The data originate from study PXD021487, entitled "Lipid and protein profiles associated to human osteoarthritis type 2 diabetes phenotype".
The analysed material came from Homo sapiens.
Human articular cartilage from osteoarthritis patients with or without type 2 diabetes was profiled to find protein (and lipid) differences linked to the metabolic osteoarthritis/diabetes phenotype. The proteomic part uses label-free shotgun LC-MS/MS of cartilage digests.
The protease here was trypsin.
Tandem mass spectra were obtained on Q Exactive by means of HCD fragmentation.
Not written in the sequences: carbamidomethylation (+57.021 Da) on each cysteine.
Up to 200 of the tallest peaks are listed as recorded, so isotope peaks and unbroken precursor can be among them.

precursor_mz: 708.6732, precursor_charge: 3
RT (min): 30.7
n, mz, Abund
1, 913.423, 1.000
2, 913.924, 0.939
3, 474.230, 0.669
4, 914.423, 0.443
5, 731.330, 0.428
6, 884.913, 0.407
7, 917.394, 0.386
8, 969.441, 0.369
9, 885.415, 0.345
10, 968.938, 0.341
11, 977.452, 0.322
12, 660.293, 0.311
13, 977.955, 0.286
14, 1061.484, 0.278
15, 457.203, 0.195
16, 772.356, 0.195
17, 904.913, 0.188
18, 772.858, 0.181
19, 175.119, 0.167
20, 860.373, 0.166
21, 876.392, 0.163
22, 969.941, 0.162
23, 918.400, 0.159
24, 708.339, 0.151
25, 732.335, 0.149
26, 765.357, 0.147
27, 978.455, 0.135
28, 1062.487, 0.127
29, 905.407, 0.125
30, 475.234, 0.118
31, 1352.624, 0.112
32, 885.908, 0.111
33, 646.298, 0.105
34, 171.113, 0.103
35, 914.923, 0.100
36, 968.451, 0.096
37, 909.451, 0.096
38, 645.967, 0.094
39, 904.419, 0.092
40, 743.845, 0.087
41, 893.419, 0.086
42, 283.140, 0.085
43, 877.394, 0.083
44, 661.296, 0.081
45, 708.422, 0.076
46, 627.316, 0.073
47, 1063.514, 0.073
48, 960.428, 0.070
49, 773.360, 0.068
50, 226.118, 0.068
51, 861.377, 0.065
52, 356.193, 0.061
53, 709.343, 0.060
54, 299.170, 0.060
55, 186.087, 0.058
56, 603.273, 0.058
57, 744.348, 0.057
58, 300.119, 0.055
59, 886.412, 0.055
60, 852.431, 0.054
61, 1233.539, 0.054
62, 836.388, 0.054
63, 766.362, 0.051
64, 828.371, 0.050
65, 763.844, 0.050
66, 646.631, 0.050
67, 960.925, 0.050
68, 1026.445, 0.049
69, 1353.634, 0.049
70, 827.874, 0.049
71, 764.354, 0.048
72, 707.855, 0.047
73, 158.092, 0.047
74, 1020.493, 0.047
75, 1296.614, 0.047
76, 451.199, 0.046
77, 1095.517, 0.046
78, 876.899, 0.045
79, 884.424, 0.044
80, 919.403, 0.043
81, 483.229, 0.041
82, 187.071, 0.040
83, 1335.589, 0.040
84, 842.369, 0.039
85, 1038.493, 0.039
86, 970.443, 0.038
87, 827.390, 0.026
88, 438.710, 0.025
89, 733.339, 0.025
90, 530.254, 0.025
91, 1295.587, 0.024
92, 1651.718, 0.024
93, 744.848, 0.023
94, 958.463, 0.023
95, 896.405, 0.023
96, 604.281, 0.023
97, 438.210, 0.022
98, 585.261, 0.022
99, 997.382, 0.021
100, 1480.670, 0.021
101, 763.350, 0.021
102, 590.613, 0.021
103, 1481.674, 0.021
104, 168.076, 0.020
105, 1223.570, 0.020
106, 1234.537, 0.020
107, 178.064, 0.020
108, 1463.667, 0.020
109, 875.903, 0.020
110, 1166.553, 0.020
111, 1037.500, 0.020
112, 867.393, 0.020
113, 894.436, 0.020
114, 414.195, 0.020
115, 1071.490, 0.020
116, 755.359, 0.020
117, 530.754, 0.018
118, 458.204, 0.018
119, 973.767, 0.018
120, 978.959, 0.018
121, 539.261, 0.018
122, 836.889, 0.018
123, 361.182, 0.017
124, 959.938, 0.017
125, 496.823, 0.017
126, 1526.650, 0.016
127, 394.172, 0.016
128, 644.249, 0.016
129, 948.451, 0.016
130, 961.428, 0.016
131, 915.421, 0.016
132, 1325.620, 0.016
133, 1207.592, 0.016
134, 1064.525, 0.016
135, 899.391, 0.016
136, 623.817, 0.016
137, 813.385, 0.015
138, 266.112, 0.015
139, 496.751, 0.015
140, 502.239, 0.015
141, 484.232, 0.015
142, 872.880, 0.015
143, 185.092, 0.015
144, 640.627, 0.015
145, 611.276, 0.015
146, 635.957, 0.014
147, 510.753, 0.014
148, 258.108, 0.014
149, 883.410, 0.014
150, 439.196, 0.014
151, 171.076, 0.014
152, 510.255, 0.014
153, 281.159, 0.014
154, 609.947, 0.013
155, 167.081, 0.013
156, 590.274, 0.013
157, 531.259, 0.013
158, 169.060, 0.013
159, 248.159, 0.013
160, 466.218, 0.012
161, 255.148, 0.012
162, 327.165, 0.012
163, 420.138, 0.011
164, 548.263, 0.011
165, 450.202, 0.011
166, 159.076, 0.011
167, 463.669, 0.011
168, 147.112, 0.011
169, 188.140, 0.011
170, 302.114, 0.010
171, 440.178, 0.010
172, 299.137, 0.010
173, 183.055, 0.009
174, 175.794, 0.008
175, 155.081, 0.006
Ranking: no peptide assigned